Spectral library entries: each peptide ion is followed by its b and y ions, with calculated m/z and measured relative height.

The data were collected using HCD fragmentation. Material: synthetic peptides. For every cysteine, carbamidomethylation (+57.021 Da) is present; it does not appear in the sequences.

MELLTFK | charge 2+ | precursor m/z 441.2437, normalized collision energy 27
147.113	8	y1
261.090	54	b2
294.181	18	y2
311.202	1	y5^2+
374.174	8	b3
395.229	27	y3
508.313	26	y4
621.397	100	y5
750.440	87	y6

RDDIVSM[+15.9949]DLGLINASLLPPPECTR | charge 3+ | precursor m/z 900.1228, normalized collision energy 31
175.119	4	y1
380.176	10	y6^2+
428.703	29	y7^2+
485.245	3	y8^2+
559.761	5	b10^2+
599.315	6	b5
616.303	5	b11^2+
662.293	5	y5
672.845	5	b12^2+
759.345	12	y6
765.385	19	b14^2+
856.398	100	y7
948.409	5	b8
969.482	15	y8
1061.493	5	b9
1082.566	5	y9
1118.515	6	b10
1231.599	11	b11
1344.683	7	b12

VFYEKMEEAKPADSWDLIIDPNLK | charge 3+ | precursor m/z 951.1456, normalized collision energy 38
147.113	14	y1
247.144	34	b2
260.197	19	y2
374.240	8	y3
410.207	11	b3
471.293	100	y4
586.320	14	y5
699.404	8	y6
798.385	8	b6
812.488	7	y7
925.572	6	y8
927.428	5	b7
1040.599	6	y9
1127.508	5	b9

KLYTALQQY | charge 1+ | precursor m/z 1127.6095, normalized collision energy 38
182.081	60	y1
242.186	43	b2
310.140	26	y2
405.250	64	b3
506.297	28	b4
577.334	100	b5
690.419	62	b6
818.477	19	b7